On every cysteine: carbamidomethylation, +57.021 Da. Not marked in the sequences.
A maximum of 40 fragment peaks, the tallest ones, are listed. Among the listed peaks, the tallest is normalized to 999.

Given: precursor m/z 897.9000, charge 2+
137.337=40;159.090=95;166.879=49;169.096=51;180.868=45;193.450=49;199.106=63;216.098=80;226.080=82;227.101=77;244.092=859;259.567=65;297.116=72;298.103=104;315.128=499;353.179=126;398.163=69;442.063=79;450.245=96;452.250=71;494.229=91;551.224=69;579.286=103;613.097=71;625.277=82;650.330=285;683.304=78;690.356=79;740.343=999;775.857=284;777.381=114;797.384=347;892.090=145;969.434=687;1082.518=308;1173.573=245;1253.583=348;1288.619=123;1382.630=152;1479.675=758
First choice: NEAPEGNLGDFAEFQR selected as M+1
Match confidence: 0.90
Theoretical neutral mass: 1792.8016 Da; Explained intensity: 80%; Bond coverage: 10 of 15; From protein: General transcription factor 3C polypeptide 4 (GTF3C4, Q9UKN8); Position in protein: 226-241; Precursor neutral mass: 1793.785 Da (M+1 peak)
Fragment ions: 740.343 is y13^2+, 244.092 is b2, 1479.675 is y13, 969.434 is y8, 315.128 is b3, 1253.583 is y11, 797.384 is y6, 1082.518 is y9, 650.330 is y5, 775.857 is y14^2+, 1382.630 is y12, 298.103 is b3-NH3, 579.286 is y4, 450.245 is y3, 226.080 is b2-H2O, 216.098 is a2, 683.304 is y12-NH3^2+, 227.101 is int. PE, 297.116 is b3-H2O, 398.163 is int. PEGN, 199.106 is int. PE-CO, 169.096 is int. AP

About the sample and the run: Derived from Homo sapiens. Peptides were generated by digestion with trypsin. These are HCD spectra.